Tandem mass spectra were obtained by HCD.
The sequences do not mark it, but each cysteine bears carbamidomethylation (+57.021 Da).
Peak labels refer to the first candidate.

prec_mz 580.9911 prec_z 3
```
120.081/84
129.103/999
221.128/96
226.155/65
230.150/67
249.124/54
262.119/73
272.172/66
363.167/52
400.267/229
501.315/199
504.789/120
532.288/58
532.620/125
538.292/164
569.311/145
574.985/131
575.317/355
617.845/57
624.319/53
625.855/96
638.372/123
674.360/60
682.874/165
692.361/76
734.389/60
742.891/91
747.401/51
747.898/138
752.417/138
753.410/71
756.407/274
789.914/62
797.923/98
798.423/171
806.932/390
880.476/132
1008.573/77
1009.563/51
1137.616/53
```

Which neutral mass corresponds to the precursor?
Taking the proton mass 1.00728 off the m/z and then multiplying by 3 gives 1739.951 Da.

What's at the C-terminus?
K, that is, lysine.

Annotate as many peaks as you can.
400.267 (y3) | 501.315 (y4) | 638.372 (y5) | 752.417 (y6) | 880.476 (y7) | 1008.573 (y8) | 504.789 (y8 2+) | 1137.616 (y9) | 569.311 (y9 2+) | 625.855 (y10 2+) | 682.874 (y11 2+) | 756.407 (y12 2+) | 806.932 (y13 2+) | 538.292 (y13 3+) | 230.150 (b2) | 797.923 (b13 2+) | 129.103 (y1-H2O) | 674.360 (y11-NH3 2+) | 747.401 (y12-H2O 2+) | 747.898 (y12-NH3 2+) | 798.423 (y13-NH3 2+) | 574.985 (precursor-H2O 3+) | 575.317 (precursor-NH3 3+) | 221.128 (TF-CO internal) | 249.124 (TF internal) | 262.119 (FN internal) | 363.167 (TFN internal) | 120.081 (F immonium)

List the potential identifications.
  KTFNLEKQNHTPRK	99%